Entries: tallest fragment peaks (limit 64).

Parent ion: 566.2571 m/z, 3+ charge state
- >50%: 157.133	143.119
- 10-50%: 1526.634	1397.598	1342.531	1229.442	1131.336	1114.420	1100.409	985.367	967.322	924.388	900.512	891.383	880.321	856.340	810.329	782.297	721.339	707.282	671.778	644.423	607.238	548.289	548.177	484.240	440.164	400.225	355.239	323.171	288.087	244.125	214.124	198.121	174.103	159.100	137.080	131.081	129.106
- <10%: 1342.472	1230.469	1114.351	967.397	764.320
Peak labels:
985.367	y7
1114.420	y8 +E
1229.442	y9 +D
1342.531	y10 +I
671.778	y10^2
707.282	y11^2 +A
1526.634	y12 +L
355.239	b4
880.321	y6-H2O
143.119	a2
Peptide call: GILAIDESNATC(gsh)GK [very low, 25%]

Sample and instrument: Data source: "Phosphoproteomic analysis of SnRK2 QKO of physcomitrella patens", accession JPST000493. The sample: organism: Physcomitrella patens. The digest was prepared with trypsin. The instrument was TripleTOF 5600.